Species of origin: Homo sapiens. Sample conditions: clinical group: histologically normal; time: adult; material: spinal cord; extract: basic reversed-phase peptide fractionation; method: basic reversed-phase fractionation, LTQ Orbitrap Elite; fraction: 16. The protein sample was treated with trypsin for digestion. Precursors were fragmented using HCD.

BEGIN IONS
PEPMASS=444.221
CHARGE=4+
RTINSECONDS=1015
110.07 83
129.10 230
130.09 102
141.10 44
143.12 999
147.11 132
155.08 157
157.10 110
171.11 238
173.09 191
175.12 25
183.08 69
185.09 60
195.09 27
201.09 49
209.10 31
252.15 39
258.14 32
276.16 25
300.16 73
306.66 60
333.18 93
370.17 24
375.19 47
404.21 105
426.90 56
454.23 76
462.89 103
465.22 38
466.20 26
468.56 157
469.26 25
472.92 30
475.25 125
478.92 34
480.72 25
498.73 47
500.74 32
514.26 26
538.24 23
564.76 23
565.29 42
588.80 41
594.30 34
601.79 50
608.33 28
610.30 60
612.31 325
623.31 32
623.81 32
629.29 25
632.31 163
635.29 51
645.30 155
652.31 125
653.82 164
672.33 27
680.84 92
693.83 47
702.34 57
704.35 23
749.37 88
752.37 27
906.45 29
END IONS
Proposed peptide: GLEAPSGQQHR[Deamidated]HAAGEK
Est. probability: 50%
Also possible: GLEAPSGQ[Deamidated]QHRHAAGEK (prob. 25%); GLEAPSGQQ[Deamidated]HRHAAGEK (prob. 20%)
Too few site-determining ions to place the modification firmly.
From protein: Unconventional myosin-IXb (MYO9B, Q13459)
Position in protein: 1455-1471
Observed mass: 1772.855 Da
Matched peaks for the leading candidate:
* 147.11 = y1
* 276.16 = y2
* 333.18 = y3
* 404.21 = y4
* 475.25 = y5
* 306.66 = y6^2
* 906.45 = y8
* 610.30 = y11^2
* 653.82 = y12^2
* 702.34 = y13^2
* 468.56 = y13^3
* 171.11 = b2
* 300.16 = b3
* 129.10 = y1-H2O
* 130.09 = y1-NH3
* 258.14 = y2-H2O
* 752.37 = y7-NH3
* 601.79 = y11-NH3^2
* 645.30 = y12-NH3^2
* 693.83 = y13-NH3^2
* 143.12 = a2
* 157.10 = internal-PS-CO
* 173.09 = internal-EA-CO
* 183.08 = internal-EA-H2O
* 185.09 = internal-PS
* 201.09 = internal-EA
* 209.10 = internal-HA
* 370.17 = internal-PSGQ
* 635.29 = internal-PSGQQH
* 110.07 = imm H